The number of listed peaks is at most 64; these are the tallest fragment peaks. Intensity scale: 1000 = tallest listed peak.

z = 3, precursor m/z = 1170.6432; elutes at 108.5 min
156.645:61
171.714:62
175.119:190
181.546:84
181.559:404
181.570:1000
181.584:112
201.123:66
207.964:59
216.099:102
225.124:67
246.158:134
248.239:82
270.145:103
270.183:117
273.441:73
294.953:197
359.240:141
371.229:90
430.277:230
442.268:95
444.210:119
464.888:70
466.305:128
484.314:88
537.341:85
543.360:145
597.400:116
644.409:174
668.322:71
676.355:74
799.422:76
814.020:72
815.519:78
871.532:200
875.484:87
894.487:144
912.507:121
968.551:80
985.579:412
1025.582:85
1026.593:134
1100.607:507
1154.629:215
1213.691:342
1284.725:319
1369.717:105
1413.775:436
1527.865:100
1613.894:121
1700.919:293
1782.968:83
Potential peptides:
1. LLSK(+42.01)LADELESQIDLVSSIEALDNGK(+42.01)TLALAR, 90%
Mods: acetylation on K4 and acetylation on K26; Matched intensity: 64%; Protein: Magnesium-activated aldehyde dehydrogenase, cytosolic (ALD6, P54115); Position in protein: 92-123; Protein's organism: Saccharomyces cerevisiae; Observed mass: 3508.908 Da; Order taken from the database: L1-K4, A6-E8, S11-Q12, I13-D14, L15-V16, S18-I19, G25-K26
Labelled peaks: 175.119 is y1, 201.123 is internal LS, 216.099 is internal SQ, 246.158 is y2, 359.240 is y3, 371.229 is internal LSK(+42.01), 430.277 is y4, 442.268 is internal SK(+42.01)LA, 444.210 is internal SQID, 466.305 is b4-H2O, 484.314 is b4, 543.360 is y5, 597.400 is b5, 644.409 is y6, 676.355 is b12-H2O(2+), 799.422 is b14(2+), 871.532 is y8, 894.487 is b8-H2O, 912.507 is b8, 968.551 is y9-NH3, 985.579 is y9, 1025.582 is b9, 1100.607 is y10, 1154.629 is b10, 1213.691 is y11, 1284.725 is y12, 1369.717 is b12, 1413.775 is y13, 1613.894 is y15, 1700.919 is y16, 1782.968 is y17-NH3

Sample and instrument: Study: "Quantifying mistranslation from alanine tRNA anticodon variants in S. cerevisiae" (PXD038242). Organism of origin: Saccharomyces cerevisiae. Recorded for this sample: material: cells; medium: medium lacking leucine and uracil. Digestion was done with trypsin. Peptides were fragmented with HCD and the spectra were recorded on Orbitrap Eclipse.